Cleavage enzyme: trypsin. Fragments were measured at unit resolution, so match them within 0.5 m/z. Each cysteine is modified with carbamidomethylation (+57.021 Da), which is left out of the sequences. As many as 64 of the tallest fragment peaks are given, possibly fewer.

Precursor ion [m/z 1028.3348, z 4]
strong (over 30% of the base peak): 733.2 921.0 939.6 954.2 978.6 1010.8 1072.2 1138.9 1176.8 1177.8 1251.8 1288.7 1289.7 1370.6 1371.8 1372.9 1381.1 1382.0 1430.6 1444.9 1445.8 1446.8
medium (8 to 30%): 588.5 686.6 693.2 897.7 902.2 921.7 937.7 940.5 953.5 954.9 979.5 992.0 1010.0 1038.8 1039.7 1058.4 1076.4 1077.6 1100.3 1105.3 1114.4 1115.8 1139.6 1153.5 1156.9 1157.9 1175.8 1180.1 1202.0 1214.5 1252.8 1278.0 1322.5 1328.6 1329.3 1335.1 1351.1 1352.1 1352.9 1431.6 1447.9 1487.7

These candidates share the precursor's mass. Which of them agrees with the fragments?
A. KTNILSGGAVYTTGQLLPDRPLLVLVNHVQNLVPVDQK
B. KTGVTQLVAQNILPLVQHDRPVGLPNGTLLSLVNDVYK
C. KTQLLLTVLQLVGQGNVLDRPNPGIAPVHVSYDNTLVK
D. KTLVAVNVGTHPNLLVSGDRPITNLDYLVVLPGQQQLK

Option C: KTQLLLTVLQLVGQGNVLDRPNPGIAPVHVSYDNTLVK. In terms of matched b and y ions, the counts are 6 for A, 9 for B, 32 for C and 7 for D.

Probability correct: 99%
Peak labels: {"588.5": "y10(2+)", "686.6": "y12(2+)", "897.7": "b8", "921.0": "y26(3+)", "939.6": "y8", "940.5": "y8+i", "954.2": "y27(3+)", "1010.8": "b9", "1072.2": "y30(3+)", "1105.3": "y31(3+)", "1138.9": "y32(3+) or b10", "1153.5": "y21(2+)", "1175.8": "y10", "1251.8": "b11", "1252.8": "b11+i", "1335.1": "b25(2+)", "1370.6": "b26(2+)", "1371.8": "y12", "1372.9": "y12+i", "1381.1": "y26(2+)", "1430.6": "y27(2+)"}